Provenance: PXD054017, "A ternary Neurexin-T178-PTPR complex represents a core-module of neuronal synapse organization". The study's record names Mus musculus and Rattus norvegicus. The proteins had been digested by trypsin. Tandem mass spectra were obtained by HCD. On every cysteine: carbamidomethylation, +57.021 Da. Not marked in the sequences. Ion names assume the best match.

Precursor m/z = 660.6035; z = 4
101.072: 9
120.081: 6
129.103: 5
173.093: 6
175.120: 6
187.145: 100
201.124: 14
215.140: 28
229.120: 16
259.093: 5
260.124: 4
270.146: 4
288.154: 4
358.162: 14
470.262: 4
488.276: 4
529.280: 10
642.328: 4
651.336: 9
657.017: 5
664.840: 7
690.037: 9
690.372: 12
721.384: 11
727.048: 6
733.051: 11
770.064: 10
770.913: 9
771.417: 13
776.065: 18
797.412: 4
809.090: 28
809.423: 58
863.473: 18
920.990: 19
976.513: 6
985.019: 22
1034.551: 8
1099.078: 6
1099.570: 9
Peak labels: 175.120: y1 +R; 642.328: y5; 664.840: y11++; 721.384: y12++ +I; 770.913: y13++ +V; 863.473: y15++ +GK; 920.990: y16++ +D; 985.019: y17++ +Q; 657.017: y17+++; 1034.551: y18++ +V; 690.037: y18+++; 1099.078: y19++ +E; 733.051: y19+++; 776.065: y20+++ +E; 809.090: y21+++ +V; 215.140: b2 +TI; 1099.570: b10; 976.513: y17-NH3++; 187.145: a2; 201.124: internal-IS; 229.120: internal-VE; 259.093: internal-EE; 270.146: internal-ISS-H2O; 288.154: internal-ISS; 358.162: internal-VEE; 101.072: Imm-Q; 690.372: y18+++ iso1; 771.417: y13++ iso1; 809.423: y21+++ iso1
Top hit: TIVEEVQDGKVISSREQVHQTTR
Reliability: 0.99
Could also be: none close
Molecular formula: C110H187N35O40 | Matched intensity: 88% | Cleavages seen: 12 of 22 | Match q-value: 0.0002 | Order not fixed by the main ion series: T1-I2, G9-K10, S13-V18, H19-T22